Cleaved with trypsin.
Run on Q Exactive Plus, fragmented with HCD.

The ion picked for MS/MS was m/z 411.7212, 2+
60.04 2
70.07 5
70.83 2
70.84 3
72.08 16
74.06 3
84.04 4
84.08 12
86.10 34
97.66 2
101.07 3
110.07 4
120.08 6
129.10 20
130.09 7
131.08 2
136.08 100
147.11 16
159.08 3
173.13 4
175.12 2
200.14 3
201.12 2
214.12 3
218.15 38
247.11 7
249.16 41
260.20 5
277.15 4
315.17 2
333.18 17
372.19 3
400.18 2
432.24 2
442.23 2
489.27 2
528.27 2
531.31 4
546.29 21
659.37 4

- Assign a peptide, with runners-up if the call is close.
  YLGGVN[+0.9840]AK
Confidence: very high
Alternative assignments: n/a

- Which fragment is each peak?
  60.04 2 unknown
70.07 5 unknown
70.83 2 unknown
70.84 3 unknown
72.08 16 imm(V)
74.06 3 unknown
84.04 4 unknown
84.08 12 imm(K-17)
86.10 34 imm(L/I)
97.66 2 unknown
101.07 3 unknown
110.07 4 unknown
120.08 6 unknown
129.10 20 y1-18
130.09 7 y1-17
131.08 2 unknown
136.08 100 imm(Y)
147.11 16 y1
159.08 3 unknown
173.13 4 unknown
175.12 2 unknown
200.14 3 y2-18
201.12 2 y2-17
214.12 3 internal GGV
218.15 38 y2
247.11 7 unknown
249.16 41 a2
260.20 5 unknown
277.15 4 b2
315.17 2 y3-18
333.18 17 y3
372.19 3 unknown
400.18 2 unknown
432.24 2 y4
442.23 2 unknown
489.27 2 y5
528.27 2 unknown
531.31 4 unknown
546.29 21 y6
659.37 4 y7

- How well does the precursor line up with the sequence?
  Calculated m/z 411.7214 implies an error of -0.6 ppm.